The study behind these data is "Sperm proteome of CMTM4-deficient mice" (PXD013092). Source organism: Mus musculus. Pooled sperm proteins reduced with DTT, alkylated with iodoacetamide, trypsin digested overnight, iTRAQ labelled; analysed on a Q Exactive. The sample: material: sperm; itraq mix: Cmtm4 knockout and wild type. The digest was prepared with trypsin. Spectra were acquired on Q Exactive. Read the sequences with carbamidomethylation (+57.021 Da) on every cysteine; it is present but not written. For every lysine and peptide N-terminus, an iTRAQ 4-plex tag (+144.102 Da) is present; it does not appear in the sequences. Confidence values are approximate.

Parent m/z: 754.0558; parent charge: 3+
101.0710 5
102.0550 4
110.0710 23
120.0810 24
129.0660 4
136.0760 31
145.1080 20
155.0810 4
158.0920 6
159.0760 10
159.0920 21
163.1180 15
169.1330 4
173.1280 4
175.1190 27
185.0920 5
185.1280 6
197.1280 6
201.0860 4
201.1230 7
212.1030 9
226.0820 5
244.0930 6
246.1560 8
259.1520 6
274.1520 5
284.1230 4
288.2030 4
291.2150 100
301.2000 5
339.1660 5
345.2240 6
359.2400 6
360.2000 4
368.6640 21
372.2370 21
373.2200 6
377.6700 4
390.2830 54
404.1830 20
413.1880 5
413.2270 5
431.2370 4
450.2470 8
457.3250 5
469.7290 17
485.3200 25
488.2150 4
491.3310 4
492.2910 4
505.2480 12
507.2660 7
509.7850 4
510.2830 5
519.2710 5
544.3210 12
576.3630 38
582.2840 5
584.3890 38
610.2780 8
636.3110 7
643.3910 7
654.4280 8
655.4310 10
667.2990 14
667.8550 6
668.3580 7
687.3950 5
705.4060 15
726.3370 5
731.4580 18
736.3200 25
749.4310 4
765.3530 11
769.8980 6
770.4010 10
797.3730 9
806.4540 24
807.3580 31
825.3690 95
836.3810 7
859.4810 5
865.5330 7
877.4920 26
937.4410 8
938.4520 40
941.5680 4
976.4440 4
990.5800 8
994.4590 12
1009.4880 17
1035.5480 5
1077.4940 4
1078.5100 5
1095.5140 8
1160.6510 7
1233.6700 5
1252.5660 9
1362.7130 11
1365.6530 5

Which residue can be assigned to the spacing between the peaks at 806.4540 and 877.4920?
The spacing comes out at 71.0380. That corresponds to alanine (A), residue mass 71.0371.

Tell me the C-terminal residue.
Lysine, written K.

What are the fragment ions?
291.2150: y1 +K
390.2830: y2 +V
576.3630: y3 +W
705.4060: y4 +E
806.4540: y5 +T
877.4920: y6 +A
990.5800: y7 +L
246.1560: b1 +T
450.2470: b3 +FG
610.2780: b4 +C
667.2990: b5 +G
825.3690: b7 +SA
938.4520: b8 +I
1009.4880: b9 +A
687.3950: y4-H2O
859.4810: y6-H2O
1233.6700: y10-H2O
736.3200: b6-H2O
807.3580: b7-H2O
1078.5100: b10-H2O
1252.5660: b12-H2O
1365.6530: b13-H2O
582.2840: a4
797.3730: a7
159.0760: internal-SA
173.1280: internal-SL-CO
185.1280: internal-AI
201.1230: internal-SL
488.2150: internal-ATEW
102.0550: E immonium
120.0810: F immonium
159.0920: W immonium
145.1080: cleaved tag

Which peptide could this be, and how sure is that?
{"TFGCGSAIASSSLATEWVK": "firm, 99%"}